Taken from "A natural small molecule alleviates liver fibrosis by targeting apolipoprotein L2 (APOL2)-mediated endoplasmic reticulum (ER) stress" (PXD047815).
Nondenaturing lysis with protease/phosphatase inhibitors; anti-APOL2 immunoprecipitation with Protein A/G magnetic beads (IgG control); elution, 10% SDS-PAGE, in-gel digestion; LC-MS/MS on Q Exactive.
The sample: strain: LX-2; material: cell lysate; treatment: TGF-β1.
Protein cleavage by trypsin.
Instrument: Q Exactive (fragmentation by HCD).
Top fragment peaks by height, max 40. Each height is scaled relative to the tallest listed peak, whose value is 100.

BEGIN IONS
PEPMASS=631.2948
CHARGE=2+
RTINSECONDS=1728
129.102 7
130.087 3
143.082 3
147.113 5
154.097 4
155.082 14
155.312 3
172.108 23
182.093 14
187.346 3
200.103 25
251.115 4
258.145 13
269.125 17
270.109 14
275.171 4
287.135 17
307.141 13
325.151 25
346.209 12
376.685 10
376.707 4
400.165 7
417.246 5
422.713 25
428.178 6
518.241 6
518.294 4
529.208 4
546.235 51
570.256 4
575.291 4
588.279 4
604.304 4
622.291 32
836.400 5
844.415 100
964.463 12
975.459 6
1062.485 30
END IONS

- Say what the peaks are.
  147.11,y1 +K
275.17,y2 +Q
346.21,y3 +A
417.25,y4 +A
518.29,y5 +T
844.42,y8 +PDN
422.71,y8++
975.46,y9 +M
1062.49,y10 +S
200.10,b2 +QA
287.14,b3 +S
129.10,y1-H2O
130.09,y1-NH3
258.15,y2-NH3
182.09,b2-H2O
269.13,b3-H2O
270.11,b3-NH3
400.17,b4-H2O
172.11,a2
622.29,parent-H2O++
143.08,internal AA
428.18,internal PDNT
570.26,internal PDNTAA

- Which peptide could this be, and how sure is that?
  #1 QASMPDNTAAQK (prob. 99%)

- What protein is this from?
  Myosin-11 (MYH11, P35749), residues 369 to 380 (shared; other genes: 1).

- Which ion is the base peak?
  m/z 844.415 is labelled y8, which refers to the last 8 residues (PDNTAAQK), charge 1+.

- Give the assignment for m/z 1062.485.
  Identity of m/z 1062.485: y10 - the last 10 residues (SMPDNTAAQK), charge 1+.